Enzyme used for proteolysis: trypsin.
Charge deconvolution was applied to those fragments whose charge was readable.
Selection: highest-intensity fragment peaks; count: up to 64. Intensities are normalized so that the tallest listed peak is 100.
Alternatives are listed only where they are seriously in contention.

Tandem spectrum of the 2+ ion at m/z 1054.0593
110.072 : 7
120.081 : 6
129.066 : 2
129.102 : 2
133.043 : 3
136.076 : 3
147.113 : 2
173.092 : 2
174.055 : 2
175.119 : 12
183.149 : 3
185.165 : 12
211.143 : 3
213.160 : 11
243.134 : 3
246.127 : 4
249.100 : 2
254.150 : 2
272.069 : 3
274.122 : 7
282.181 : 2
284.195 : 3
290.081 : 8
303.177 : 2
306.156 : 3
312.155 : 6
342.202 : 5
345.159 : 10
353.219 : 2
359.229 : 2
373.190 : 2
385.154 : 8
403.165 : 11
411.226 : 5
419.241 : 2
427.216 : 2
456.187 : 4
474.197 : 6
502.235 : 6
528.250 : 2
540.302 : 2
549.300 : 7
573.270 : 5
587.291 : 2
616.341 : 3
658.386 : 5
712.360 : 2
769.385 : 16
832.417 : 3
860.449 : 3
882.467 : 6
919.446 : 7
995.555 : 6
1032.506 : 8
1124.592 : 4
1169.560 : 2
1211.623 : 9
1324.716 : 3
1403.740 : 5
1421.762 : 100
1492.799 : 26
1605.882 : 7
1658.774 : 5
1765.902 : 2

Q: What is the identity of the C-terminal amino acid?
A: Arginine, written R.

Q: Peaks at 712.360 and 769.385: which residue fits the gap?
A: Taking the difference yields 57.025, in agreement with glycine (G), residue mass 57.021.

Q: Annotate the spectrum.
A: 175.119 is y1, 549.300 is y5, 712.360 is y6, 769.385 is y7, 882.467 is y8, 995.555 is y9, 1124.592 is y10, 1211.623 is y11, 1324.716 is y12, 1421.762 is y13, 1492.799 is y14, 1605.882 is y15, 1765.902 is y16, 213.160 is b2, 342.202 is b3, 502.235 is b4, 1403.740 is y13-H2O, 185.165 is a2, 183.149 is internal-PL-CO, 211.143 is internal-PL, 243.134 is internal-IE, 246.127 is internal-C(cam)L-CO, 272.069 is internal-EC(cam)-H2O, 274.122 is internal-C(cam)L, 282.181 is internal-LAP, 284.195 is internal-LLG, 290.081 is internal-EC(cam), 345.159 is internal-C(cam)LA, 385.154 is internal-IEC(cam)-H2O, 403.165 is internal-IEC(cam), 427.216 is internal-PLSE, 474.197 is internal-EC(cam)LA, 540.302 is internal-PLSEL, 133.043 is immonium C(cam), 136.076 is immonium Y

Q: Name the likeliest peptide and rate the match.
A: VIEC(cam)LAPLSELLGYSSSLR [high]

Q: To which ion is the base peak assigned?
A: At m/z 1421.762 the ion is y13, which denotes the last 13 residues (PLSELLGYSSSLR), charge 1+.